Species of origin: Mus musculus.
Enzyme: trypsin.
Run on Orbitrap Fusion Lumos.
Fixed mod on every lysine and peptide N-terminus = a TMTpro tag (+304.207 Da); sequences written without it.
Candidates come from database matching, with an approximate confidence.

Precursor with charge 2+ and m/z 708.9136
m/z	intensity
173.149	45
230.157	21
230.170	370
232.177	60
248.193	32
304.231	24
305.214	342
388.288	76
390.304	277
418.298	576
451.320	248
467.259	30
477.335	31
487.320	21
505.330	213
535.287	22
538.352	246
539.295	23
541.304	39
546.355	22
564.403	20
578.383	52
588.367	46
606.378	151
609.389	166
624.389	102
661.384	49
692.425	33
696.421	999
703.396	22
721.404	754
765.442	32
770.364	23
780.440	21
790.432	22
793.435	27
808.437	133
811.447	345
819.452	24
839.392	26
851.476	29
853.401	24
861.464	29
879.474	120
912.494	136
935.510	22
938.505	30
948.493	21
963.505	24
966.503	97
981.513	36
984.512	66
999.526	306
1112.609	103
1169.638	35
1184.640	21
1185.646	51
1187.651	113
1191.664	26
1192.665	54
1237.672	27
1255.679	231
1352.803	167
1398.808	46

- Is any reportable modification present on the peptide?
  Yes - deamidation on N4.

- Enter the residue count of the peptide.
  Its length is 8 residues.

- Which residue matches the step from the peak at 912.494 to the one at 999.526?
  For a gap of 87.032, the match is serine (S), with residue mass 87.032.

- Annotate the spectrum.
  696.42  y4
721.40  b4
418.30  b1
811.45  y5
305.21  tag ion
999.53  y7
390.30  a1
451.32  y1
538.35  y2
505.33  b2
609.39  y3
606.38  b3
912.49  y6
808.44  b5
879.47  b6
966.50  b7
578.38  a3
588.37  b3-H2O
981.51  y7-H2O
477.34  a2
938.51  a7
851.48  a6
861.46  b6-H2O
793.44  y5-H2O
703.40  b4-H2O
790.43  b5-H2O
780.44  a5
948.49  b7-H2O
487.32  b2-H2O

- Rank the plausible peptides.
  LSTN[Deamidated]SASK (firm)

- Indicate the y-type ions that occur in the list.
  y1, y2, y3, y4, y5, y6 and y7.

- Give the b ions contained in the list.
  b1, b2, b3, b4, b5, b6 and b7.

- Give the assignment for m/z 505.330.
  For m/z 505.330, the assignment is b2: the first 2 residues (LS), charge 1+.